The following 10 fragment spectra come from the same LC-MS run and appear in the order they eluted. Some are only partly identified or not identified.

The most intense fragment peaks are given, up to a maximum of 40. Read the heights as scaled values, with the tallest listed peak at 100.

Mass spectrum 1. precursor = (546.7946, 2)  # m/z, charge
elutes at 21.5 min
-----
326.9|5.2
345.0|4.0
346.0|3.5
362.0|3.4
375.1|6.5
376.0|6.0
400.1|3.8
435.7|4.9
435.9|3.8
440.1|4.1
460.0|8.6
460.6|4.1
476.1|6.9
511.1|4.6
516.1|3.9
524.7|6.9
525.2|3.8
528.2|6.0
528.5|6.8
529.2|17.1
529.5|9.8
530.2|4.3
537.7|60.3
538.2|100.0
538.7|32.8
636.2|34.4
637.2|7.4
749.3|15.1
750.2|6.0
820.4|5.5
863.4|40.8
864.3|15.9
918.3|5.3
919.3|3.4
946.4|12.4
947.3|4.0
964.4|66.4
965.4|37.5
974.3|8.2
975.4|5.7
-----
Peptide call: KTNLC[+57.0215]TSIR
Est. probability: 0.99
Alternatives: none close
Modified residues: carbamidomethylation on C5; Formula: C44H81N15O15S; Bonds covered: 6 of 8; Stretches of unproven order: T6-I8
Assignments: 476.1: y4; 636.2: y5; 749.3: y6; 863.4: y7; 964.4: y8; 918.3: b8; 946.4: y8-H2O; 440.1: b4-NH3; 538.2: prec-H2O²⁺; 637.2: y5 13C; 750.2: y6 13C; 864.3: y7 13C; 919.3: b8 13C; 965.4: y8 13C

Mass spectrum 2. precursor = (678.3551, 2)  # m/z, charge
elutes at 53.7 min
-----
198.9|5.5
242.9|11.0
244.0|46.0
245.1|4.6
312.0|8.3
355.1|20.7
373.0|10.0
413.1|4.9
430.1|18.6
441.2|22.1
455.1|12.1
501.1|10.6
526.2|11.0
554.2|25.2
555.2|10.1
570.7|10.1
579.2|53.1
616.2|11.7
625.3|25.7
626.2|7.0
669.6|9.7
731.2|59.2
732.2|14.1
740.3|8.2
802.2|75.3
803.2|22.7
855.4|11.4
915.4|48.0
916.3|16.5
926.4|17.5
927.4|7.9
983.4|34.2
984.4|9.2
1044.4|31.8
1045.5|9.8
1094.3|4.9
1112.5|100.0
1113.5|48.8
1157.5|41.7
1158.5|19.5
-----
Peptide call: VVLELADDAGEPK
Est. probability: 0.99
Alternatives: none close
Modified residues: none; Formula: C59H98N14O22; Bonds covered: 10 of 12; Stretches of unproven order: P12-K13
Assignments: 244.0: y2; 373.0: y3; 430.1: y4; 501.1: y5; 616.2: y6; 731.2: y7; 802.2: y8; 915.4: y9; 1044.4: y10; 1157.5: y11; 579.2: y11²⁺; 198.9: b2; 312.0: b3; 441.2: b4; 554.2: b5; 625.3: b6; 740.3: b7; 855.4: b8; 926.4: b9; 983.4: b10; 1112.5: b11; 355.1: y3-H2O; 526.2: a5; 555.2: b5 13C; 626.2: b6 13C; 732.2: y7 13C; 803.2: y8 13C; 916.3: y9 13C; 927.4: b9 13C; 984.4: b10 13C; 1045.5: y10 13C; 1113.5: b11 13C; 1158.5: y11 13C

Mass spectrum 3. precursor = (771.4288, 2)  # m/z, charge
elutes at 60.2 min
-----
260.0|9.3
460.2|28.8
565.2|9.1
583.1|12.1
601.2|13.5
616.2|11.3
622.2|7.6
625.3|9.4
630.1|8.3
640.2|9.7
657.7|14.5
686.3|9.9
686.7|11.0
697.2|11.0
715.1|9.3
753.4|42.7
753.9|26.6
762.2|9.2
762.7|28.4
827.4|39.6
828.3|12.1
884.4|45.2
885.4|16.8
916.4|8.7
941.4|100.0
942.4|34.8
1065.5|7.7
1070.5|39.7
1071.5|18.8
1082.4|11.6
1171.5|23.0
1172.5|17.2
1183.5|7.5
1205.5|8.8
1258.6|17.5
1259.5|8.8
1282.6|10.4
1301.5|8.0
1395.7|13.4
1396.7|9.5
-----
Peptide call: LGLSTEGGPNGVTVLK
Est. probability: 0.99
Alternatives: none close
Modified residues: none; Formula: C67H116N18O23; Bonds covered: 12 of 15; Stretches of unproven order: L1-G2, P9-N10, G11-V12
Assignments: 260.0: y2; 460.2: y4; 616.2: y6; 827.4: y8; 884.4: y9; 941.4: y10; 1070.5: y11; 1171.5: y12; 1258.6: y13; 686.3: y14²⁺; 601.2: b6; 1082.4: b12; 1183.5: b13; 1282.6: b14; 1395.7: b15; 583.1: b6-H2O; 640.2: b7-H2O; 697.2: b8-H2O; 1065.5: b12-NH3; 630.1: y13²⁺ or a7; 715.1: b8 or y15²⁺; 762.2: prec-H2O²⁺; 828.3: y8 13C; 885.4: y9 13C; 942.4: y10 13C; 1071.5: y11 13C; 1172.5: y12 13C; 1259.5: y13 13C; 1396.7: b15 13C

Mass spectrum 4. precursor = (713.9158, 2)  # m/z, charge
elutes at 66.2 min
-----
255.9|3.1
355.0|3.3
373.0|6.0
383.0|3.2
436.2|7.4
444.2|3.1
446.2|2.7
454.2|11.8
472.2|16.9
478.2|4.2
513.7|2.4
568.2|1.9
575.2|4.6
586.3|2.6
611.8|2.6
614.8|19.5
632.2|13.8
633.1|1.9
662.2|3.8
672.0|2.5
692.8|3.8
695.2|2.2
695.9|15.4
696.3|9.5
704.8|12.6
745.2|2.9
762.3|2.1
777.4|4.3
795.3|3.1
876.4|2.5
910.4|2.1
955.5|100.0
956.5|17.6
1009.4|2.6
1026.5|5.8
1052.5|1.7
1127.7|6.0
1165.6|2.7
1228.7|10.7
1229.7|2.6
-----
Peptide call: VVTTAPLIGEAISR
Est. probability: 0.99
Alternatives: none close
Modified residues: none; Formula: C63H111N17O20; Bonds covered: 9 of 13; Stretches of unproven order: P6-L7, S13-R14
Assignments: 446.2: y4; 575.2: y5; 632.2: y6; 745.2: y7; 955.5: y9; 478.2: y9²⁺; 1026.5: y10; 513.7: y10²⁺; 1228.7: y12; 614.8: y12²⁺; 472.2: b5; 795.3: b8; 1052.5: b11; 1165.6: b12; 1009.4: y10-NH3; 383.0: b4-H2O; 454.2: b5-H2O; 777.4: b8-H2O; 444.2: a5; 704.8: prec-H2O²⁺; 633.1: y6 13C; 956.5: y9 13C; 1229.7: y12 13C

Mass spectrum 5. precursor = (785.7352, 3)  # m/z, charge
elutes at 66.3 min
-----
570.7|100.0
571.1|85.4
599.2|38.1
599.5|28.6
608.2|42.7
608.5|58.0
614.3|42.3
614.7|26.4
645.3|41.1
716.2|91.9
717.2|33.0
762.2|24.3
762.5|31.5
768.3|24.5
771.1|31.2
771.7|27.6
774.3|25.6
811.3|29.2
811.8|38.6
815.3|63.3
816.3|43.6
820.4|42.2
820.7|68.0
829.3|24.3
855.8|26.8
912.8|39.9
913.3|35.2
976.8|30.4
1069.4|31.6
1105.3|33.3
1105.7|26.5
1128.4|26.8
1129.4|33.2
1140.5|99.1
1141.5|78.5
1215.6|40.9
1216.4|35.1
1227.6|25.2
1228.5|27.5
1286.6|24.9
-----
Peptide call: GGVHFTVSQSGASPDIVALQDAAK
Est. probability: 0.99
Alternatives: none close
Modified residues: none; Formula: C102H163N29O35; Bonds covered: 12 of 23; Stretches of unproven order: G1-T6, S8-Q9, S10-A12, P14-I16, D21-A22
Assignments: 645.3: y6; 716.2: y7; 815.3: y8; 1140.5: y11; 570.7: y11²⁺; 1227.6: y12; 614.3: y12²⁺; 829.3: y17²⁺; 599.2: b6; 913.3: b9; 1128.4: b12; 1215.6: b13; 608.5: b13²⁺; 771.1: b16²⁺; 820.4: b17²⁺; 855.8: b18²⁺; 912.8: b19²⁺; 976.8: b20²⁺; 1069.4: b22²⁺; 1105.3: b23²⁺; 811.3: b17-H2O²⁺; 599.5: b13-H2O²⁺ or b13-NH3²⁺; 762.2: b16-H2O²⁺ or b16-NH3²⁺; 717.2: y7 13C; 1141.5: y11 13C; 1216.4: b13 13C

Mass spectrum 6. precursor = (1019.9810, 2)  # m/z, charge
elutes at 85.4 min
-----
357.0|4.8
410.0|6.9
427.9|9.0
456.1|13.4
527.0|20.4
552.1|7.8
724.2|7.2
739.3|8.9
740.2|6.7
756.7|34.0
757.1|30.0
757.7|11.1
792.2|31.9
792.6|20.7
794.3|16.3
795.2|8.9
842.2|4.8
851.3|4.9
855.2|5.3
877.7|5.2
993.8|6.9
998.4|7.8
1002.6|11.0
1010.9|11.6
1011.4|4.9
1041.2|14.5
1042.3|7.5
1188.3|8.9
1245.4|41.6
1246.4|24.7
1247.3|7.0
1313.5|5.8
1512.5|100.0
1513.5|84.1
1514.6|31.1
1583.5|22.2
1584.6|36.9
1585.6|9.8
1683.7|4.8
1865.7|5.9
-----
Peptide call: ADVAVAPGIGFGEMGDDYVR
Est. probability: 0.99
Alternatives: none close
Modified residues: none; Formula: C89H135N23O30S; Bonds covered: 9 of 19; Stretches of unproven order: A1-A4, P7-I9, G12-E13, G15-D16, D17-R20
Assignments: 552.1: y4; 724.2: y6; 855.2: y7; 1041.2: y9; 1188.3: y10; 1245.4: y11; 1512.5: y14; 756.7: y14²⁺; 1583.5: y15; 792.2: y15²⁺; 842.2: y16²⁺; 357.0: b4; 456.1: b5; 527.0: b6; 794.3: b9; 851.3: b10; 998.4: b11; 1584.6: b17-H2O; 1010.9: prec-H2O²⁺; 795.2: b9 13C; 1042.3: y9 13C; 1246.4: y11 13C; 1513.5: y14 13C; 1585.6: b17-H2O 13C

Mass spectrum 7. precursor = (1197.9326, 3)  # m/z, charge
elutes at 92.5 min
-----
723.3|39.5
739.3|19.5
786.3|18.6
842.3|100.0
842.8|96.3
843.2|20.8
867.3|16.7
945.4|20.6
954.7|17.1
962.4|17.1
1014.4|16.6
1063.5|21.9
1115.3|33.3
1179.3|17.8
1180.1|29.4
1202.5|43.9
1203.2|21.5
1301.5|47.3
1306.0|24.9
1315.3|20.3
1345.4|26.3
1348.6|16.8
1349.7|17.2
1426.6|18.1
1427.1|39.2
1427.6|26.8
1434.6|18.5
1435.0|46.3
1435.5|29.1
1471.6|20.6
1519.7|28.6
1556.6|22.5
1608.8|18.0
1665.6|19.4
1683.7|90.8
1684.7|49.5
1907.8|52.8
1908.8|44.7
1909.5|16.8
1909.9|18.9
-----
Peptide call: RLPVATSPAATGVEGNWSDPNGIVSTFQGGTFTTR
Est. probability: 0.90
Alternatives: none close
Modified residues: none; Formula: C157H243N45O52; Bonds covered: 9 of 34; Stretches of unproven order: R1-S7, P8-D19, P20-N21, G22-I23, G29-R35
Assignments: 739.3: y7; 867.3: y8; 1014.4: y9; 1115.3: y10; 1202.5: y11; 1301.5: y12; 1471.6: y14; 842.3: y16²⁺; 1434.6: y28²⁺; 1427.1: b28²⁺; 1665.6: y16-NH3; 1306.0: y25-NH3²⁺ or y25-H2O²⁺; 1519.7: y30-NH3²⁺ or y30-H2O²⁺

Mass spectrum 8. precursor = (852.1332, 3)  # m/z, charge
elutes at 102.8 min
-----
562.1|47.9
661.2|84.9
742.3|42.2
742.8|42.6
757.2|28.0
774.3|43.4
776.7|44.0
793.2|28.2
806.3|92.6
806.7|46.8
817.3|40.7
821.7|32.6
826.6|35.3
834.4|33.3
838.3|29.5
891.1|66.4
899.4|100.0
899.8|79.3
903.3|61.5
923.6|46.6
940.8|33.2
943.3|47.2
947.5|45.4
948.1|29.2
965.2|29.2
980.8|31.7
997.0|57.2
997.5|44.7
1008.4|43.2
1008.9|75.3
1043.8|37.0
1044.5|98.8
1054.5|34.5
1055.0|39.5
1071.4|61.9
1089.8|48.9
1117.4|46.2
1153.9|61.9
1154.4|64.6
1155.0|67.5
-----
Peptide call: IAVAIASMWKPLGVDVELVNAETK
Est. probability: 0.99
Alternatives: none close
Modified residues: none; Formula: C116H192N28O34S; Bonds covered: 14 of 23; Stretches of unproven order: I1-I5, P11-V14, N20-A21, T23-K24
Assignments: 562.1: y5; 661.2: y6; 774.3: y7; 903.3: y8; 1117.4: y10; 742.8: y14²⁺; 806.3: y15²⁺; 899.4: y16²⁺; 965.2: y17²⁺; 1008.9: y18²⁺; 1043.8: y19²⁺; 757.2: b8; 943.3: b9; 1071.4: b10; 776.7: b15²⁺; 826.6: b16²⁺; 891.1: b17²⁺; 947.5: b18²⁺; 997.0: b19²⁺; 1089.8: b21²⁺; 1153.9: b22²⁺

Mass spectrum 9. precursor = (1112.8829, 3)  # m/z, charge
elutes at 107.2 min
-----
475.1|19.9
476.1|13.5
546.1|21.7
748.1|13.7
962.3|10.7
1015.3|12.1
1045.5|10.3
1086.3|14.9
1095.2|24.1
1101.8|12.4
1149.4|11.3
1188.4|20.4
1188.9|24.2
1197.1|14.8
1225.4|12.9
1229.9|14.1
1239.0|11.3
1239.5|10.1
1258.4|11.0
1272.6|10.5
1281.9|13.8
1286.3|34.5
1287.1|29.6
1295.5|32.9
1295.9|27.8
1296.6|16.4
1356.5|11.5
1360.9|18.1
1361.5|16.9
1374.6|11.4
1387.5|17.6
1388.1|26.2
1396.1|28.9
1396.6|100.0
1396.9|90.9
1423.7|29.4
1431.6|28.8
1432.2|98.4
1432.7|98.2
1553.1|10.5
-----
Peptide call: VPSAVDNVGTYASLSGQELATQWTIMAAPGSSK
Est. probability: 0.60
Alternatives: none close
Assignments: 475.1: y5; 546.1: y6; 748.1: y8; 962.3: y10; 1374.6: b14; 1095.2: b22²⁺; 1188.4: b23²⁺; 1239.0: b24²⁺; 1295.5: b25²⁺; 1360.9: b26²⁺; 1396.6: b27²⁺; 1432.2: b28²⁺; 1356.5: b14-H2O; 1286.3: b25-H2O²⁺

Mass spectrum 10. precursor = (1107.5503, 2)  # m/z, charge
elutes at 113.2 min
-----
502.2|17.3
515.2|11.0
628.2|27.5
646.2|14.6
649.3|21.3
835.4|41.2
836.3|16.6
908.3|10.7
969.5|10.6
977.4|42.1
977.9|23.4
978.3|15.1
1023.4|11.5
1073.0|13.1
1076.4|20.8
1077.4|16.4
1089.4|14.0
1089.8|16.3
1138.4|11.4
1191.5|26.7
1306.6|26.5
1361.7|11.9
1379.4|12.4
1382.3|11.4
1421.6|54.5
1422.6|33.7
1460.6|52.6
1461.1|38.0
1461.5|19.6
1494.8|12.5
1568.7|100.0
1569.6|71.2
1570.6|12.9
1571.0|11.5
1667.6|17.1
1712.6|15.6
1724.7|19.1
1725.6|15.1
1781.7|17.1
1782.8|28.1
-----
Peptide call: FLTAGGVFDDDQIDAFIELK
Est. probability: 0.99
Alternatives: none close
Modified residues: none; Formula: C102H152N22O33; Bonds covered: 12 of 19; Stretches of unproven order: F1-L2, T3-A4, Q12-I13, D14-A15, I17-K20
Assignments: 502.2: y4; 649.3: y5; 835.4: y7; 1076.4: y9; 1191.5: y10; 1306.6: y11; 1421.6: y12; 1568.7: y13; 1667.6: y14; 1724.7: y15; 1781.7: y16; 977.4: y18²⁺; 646.2: b7; 908.3: b9; 1023.4: b10; 1138.4: b11; 1379.4: b13; 1712.6: b16; 628.2: b7-H2O; 836.3: y7 13C; 1077.4: y9 13C; 1422.6: y12 13C; 1569.6: y13 13C; 1725.6: y15 13C

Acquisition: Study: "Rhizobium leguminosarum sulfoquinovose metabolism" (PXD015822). The origin of the sample is Rhizobium cf. leguminosarum. The study examines how Rhizobium leguminosarum metabolises sulfoquinovose by comparing whole-cell proteomes of cultures grown with and without sulfoquinovose. Five biological replicates per growth condition were analysed by label-free quantification. The sample: material: whole cell lysate; treatment: sulfoquinovose. Enzyme: trypsin. Tandem mass spectra were obtained on LTQ Orbitrap Elite by means of CID fragmentation. Low-resolution MS/MS; allow 0.5 m/z on fragment masses.